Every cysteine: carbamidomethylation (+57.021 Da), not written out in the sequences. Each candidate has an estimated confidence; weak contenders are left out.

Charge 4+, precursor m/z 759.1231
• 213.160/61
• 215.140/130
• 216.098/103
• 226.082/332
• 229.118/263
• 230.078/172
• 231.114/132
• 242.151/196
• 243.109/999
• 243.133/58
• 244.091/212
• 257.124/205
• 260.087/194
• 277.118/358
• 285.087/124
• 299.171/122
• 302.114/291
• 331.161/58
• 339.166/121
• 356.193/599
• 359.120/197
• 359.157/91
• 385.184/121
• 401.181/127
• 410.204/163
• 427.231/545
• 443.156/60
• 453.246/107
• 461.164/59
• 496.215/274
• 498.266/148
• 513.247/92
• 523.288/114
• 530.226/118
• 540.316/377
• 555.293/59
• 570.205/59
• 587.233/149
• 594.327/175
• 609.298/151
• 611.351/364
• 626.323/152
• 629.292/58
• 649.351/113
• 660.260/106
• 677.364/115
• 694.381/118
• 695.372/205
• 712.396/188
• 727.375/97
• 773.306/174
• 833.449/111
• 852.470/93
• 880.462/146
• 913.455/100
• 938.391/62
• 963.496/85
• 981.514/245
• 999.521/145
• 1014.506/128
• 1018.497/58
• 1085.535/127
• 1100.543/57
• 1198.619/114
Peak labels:
| m/z | ion |
|---|---|
| 938.391 | y7 |
| 243.109 | b2 +NQ |
| 356.193 | b3 +L |
| 427.231 | b4 +A |
| 540.316 | b5 +L |
| 611.351 | b6 +A |
| 712.396 | b7 +T |
| 999.521 | b9 +WT |
| 277.118 | y2-H2O |
| 226.082 | b2-NH3 |
| 339.166 | b3-NH3 |
| 410.204 | b4-NH3 |
| 523.288 | b5-NH3 |
| 594.327 | b6-NH3 |
| 695.372 | b7-NH3 |
| 880.462 | b8-H2O |
| 981.514 | b9-H2O |
| 215.140 | internal-TI |
| 216.098 | internal-NE-CO |
| 229.118 | internal-DI |
| 230.078 | internal-DN |
| 242.151 | internal-QL |
| 244.091 | internal-NE |
| 257.124 | internal-QGA |
| 260.087 | internal-SGD |
| 299.171 | internal-IQG |
| 302.114 | internal-WD |
| 359.120 | internal-DNE |
| 359.157 | internal-SGDV |
| 401.181 | internal-DVW |
| 530.226 | internal-WDID |
Peptide call: NQLALATWTIQGAANALSGDVWDIDNEF
Reliability: 0.90
Modified residues: none | Calculated monoisotopic mass: 3032.4516 Da | Error: +3.9 ppm | Bond coverage: 8 of 27 | Neutral mass: 3032.463 Da | Order taken from the database: N1-Q2, W8-T9, I10-V21, W22-F28

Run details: The sample derives from Homo sapiens. Peptides were produced with trypsin as the protease. Mass spectrometer: Q Exactive Plus. Fragmentation method: HCD.